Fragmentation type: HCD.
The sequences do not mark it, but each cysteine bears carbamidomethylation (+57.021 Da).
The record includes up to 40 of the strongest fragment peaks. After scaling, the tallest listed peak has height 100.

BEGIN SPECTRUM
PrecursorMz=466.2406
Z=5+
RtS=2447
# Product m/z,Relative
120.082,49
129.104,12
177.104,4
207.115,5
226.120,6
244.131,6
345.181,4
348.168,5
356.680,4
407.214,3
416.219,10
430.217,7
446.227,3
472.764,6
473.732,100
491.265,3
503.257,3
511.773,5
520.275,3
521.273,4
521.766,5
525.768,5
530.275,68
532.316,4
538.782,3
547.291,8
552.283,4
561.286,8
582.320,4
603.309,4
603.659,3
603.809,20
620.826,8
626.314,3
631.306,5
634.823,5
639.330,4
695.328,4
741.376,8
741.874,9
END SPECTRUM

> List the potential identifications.
- DKTTGQSKGFAFISFHRRED: 0.98

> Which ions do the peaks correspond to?
y7^2 473.73, y8^2 530.28, Imm-F 120.08, y9^2 603.81, y12^2 iso1 741.87, y12^2 741.38, b11^2 561.29, y6^2 430.22, b2-H2O 226.12, b2 244.13, b10^2 525.77, y8-NH3^2 521.77, y5-NH3^2 348.17, b12^2 634.82, b6 631.31, y5-NH3 695.33, y10^2 639.33, b3 345.18, b11-H2O^2 552.28, y8-H2O^2 521.27, y5^2 356.68, b5 503.26, b12-NH3^2 626.31, b4 446.23

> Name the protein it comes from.
Eukaryotic translation initiation factor 3 subunit G (EIF3G, O75821), residues 273 to 292.

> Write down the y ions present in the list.
y5, y6, y7, y8, y9, y10 and y12.

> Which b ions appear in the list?
b2, b3, b4, b5, b6, b10, b11 and b12.

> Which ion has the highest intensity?
The ion at m/z 473.732 is y7^2, corresponding to the last 7 residues (SFHRRED), charge 2+.